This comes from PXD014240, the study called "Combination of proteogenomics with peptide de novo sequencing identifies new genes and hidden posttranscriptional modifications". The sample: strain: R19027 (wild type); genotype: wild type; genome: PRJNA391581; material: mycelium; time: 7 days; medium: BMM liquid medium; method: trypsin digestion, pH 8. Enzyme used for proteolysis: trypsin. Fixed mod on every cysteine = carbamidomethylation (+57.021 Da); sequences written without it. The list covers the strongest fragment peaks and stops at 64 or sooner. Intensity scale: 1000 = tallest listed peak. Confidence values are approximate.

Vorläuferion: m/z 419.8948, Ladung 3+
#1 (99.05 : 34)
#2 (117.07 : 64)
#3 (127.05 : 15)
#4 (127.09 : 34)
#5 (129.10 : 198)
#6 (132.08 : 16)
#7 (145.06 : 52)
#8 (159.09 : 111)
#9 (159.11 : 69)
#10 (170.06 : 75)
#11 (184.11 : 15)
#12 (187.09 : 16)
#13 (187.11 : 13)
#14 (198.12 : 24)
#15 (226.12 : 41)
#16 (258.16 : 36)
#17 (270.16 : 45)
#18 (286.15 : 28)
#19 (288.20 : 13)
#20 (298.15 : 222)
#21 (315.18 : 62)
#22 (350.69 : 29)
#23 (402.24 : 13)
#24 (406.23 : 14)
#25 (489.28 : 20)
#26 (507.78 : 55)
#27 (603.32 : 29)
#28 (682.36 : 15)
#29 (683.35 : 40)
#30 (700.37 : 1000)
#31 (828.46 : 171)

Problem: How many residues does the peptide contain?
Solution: The peptide has 11 residues.

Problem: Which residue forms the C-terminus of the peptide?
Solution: Arginine, i.e. R.

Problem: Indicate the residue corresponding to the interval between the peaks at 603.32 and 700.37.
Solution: Gap 97.05: proline (P), residue mass 97.05.

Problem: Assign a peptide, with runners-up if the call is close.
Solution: GSVWKPNSNLR
Certainty: near certain

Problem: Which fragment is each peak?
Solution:
288.20	y2
402.24	y3
489.28	y4
603.32	y5
700.37	y6
350.69	y6^2
828.46	y7
507.78	y8^2
145.06	b2
682.36	y6-18
683.35	y6-17
406.23	y7-17^2
127.05	b2-18
226.12	b3-18
117.07	a2
159.11	internal SV-28
187.11	internal SV
258.16	internal VW-28
286.15	internal VW
315.18	internal WK
159.09	W immonium

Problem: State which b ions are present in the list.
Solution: b2.

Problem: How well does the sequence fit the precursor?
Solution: m/z (calc) = 419.8948; error = 0.0 ppm.